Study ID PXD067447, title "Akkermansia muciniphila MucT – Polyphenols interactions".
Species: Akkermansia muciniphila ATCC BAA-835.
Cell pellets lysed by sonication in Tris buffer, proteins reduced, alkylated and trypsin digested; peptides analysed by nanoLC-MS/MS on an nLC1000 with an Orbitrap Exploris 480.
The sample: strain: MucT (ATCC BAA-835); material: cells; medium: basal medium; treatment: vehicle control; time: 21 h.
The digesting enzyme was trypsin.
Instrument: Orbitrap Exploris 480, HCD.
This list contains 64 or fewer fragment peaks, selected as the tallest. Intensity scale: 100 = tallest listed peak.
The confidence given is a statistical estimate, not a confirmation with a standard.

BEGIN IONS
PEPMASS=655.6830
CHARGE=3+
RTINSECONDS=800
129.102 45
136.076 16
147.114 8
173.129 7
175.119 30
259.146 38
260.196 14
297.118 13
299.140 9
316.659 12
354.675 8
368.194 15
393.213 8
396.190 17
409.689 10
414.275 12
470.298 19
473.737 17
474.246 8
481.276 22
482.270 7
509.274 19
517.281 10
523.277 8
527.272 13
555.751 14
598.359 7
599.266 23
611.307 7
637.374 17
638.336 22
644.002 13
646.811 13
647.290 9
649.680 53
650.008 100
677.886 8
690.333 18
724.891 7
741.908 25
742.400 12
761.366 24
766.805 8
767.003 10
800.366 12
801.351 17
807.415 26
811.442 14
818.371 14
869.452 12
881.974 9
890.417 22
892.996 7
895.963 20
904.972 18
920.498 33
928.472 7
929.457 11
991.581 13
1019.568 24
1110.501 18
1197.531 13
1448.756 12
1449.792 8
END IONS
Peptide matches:
  YYRGAPVLVKGEDGRER 99%
Source protein: NADH-quinone oxidoreductase subunit I (nuoI, B2ULY5)
Residues: 70-86
Protein's organism: Akkermansia muciniphila
Neutral mass: 1964.027 Da
Order not fixed by the main ion series: Y1-R3, G4-A5, G14-E16
Identified fragments:
650.01 p-NH3+++
649.68 p-H2O+++
259.15 y4++
920.50 b8+
175.12 y1+
807.42 b7+
741.91 y14++
761.37 y6+
1019.57 b9+
895.96 b16++
690.33 b6-H2O+
801.35 y7-NH3+
473.74 y8++
136.08 imm Y
811.44 y15-NH3++
818.37 y7+
316.66 y5++
800.37 y7-H2O+
1448.76 b13+
929.46 y8-NH3+
409.69 y7++
517.28 y4+
299.14 a2+
354.68 b6++
677.89 y12++
523.28 y9++
928.47 y8-H2O+
724.89 b13++
Looks chimeric with: LSGYEAYNHTR (2+, m/z 655.81): y4+ 527.27, y7+ 890.42, y9+ 1110.50, y10+ 1197.53